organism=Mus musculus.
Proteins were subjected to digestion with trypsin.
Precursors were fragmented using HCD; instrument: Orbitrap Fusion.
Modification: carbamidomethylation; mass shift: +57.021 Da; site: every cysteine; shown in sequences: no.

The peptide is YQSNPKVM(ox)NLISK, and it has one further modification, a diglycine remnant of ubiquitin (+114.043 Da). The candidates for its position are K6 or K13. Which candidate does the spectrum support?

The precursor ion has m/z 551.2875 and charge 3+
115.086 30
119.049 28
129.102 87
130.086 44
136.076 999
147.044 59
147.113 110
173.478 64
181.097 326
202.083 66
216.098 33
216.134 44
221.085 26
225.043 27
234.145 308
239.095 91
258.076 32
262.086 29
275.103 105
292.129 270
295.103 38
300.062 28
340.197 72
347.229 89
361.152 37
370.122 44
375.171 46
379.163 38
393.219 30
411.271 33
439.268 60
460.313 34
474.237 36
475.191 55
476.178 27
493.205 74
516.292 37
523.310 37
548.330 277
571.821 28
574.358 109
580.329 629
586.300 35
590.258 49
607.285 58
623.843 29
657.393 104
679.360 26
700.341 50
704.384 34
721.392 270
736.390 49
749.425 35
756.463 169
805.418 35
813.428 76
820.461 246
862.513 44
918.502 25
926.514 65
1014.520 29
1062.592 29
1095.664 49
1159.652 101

The fragment evidence, y2 at 234.145, y6 at 721.392 and y7 at 820.461, agrees with K6 but not with K13. K6 bears the modification, and the peptide is YQSNPK(gg)VM(ox)NLISK.

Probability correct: 0.99
Matched peaks:
  136.08 immonium Y
  580.33 y9²⁺
  234.15 y2
  548.33 y9-CH4SO²⁺
  721.39 y6
  292.13 b2
  820.46 y7
  756.46 y7-CH4SO
  147.11 y1
  574.36 y5
  275.10 b2-NH3
  657.39 y6-CH4SO
  1159.65 y9
  347.23 y3
  129.10 y1-H2O
  813.43 int. PK(gg)VM(ox)NL
  493.21 b4
  340.20 int. PK(gg)
  202.08 int. SN
  439.27 int. PK(gg)V
  475.19 b4-H2O
  700.34 int. PK(gg)VM(ox)N
  590.26 b5
  736.39 y12-NH3²⁺
  375.17 int. M(ox)NL
  130.09 y1-NH3
  216.13 y2-H2O
  379.16 b3
  361.15 b3-H2O
  474.24 int. VM(ox)NL
  586.30 int. PK(gg)VM(ox)
  460.31 y4
  216.10 int. QS
  1062.59 y8
  262.09 int. M(ox)N
  571.82 y9-NH3²⁺
  476.18 b4-NH3